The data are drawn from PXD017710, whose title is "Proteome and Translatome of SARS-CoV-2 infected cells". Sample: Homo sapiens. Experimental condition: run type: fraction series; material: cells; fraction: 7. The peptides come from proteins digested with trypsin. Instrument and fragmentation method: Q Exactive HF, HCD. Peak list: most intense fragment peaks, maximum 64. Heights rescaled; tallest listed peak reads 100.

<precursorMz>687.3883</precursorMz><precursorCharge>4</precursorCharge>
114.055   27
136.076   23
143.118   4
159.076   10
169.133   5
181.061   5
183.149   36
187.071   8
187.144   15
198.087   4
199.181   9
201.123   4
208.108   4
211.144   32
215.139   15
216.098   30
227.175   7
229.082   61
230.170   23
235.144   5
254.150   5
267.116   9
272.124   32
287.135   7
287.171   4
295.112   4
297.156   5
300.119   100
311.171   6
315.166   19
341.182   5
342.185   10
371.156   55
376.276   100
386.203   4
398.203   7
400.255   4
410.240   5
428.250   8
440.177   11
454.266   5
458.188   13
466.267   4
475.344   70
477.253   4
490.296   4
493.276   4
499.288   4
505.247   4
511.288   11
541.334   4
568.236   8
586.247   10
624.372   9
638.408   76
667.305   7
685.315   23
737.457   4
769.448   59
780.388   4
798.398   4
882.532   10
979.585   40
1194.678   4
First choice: [Acetyl]-ADAASQVLLGSGLTILSQPLMYVK[TMT6plex]
Match confidence: very high
Modifications: acetylation on the N-terminus and a TMT 6/10/11-plex tag on K24 | Chemical formula: C121[13C]4H209N28[15N]O37S | Matched intensity: 90% | Cleavages seen: 15 of 23 | Protein match: Mitochondrial carrier homolog 2 (MTCH2, Q9Y6C9)
Fragment ions:
- 300.119: b(3)
- 376.276: y(1)
- 638.408: y(3)
- 475.344: y(2)
- 229.082: b(2)
- 769.448: y(4)
- 371.156: b(4)
- 979.585: y(6)
- 183.149: int(PL-28)
- 272.124: a(3)
- 211.144: int(PL)
- 216.098: int(SQ)
- 114.055: b(1)
- 685.315: b(7)
- 136.076: Y immonium
- 230.170: whole tag
- 315.166: int(SQV)
- 187.144: int(LT-28)
- 215.139: int(LT)
- 458.188: b(5)
- 440.177: b(5)-18
- 342.185: int(PLM)
- 159.076: int(AS)
- 586.247: b(6)
- 882.532: y(5)
- 199.181: int(LL-28)
- 267.116: int(MY-28)
- 187.071: int(DA)
- 428.250: int(SQVL)
- 568.236: b(6)-18
- 667.305: b(7)-18
- 227.175: int(LL)
- 287.135: int(ASQ)
- 297.156: int(SQV-18)
- 1194.678: y(8)
- 386.203: int(ASQV)
- 198.087: int(SQ-18)
- 490.296: y(6)^2
- 798.398: b(8)
- 505.247: int(PLMY)
- 780.388: b(8)-18
- 295.112: int(MY)
- 201.123: int(LS)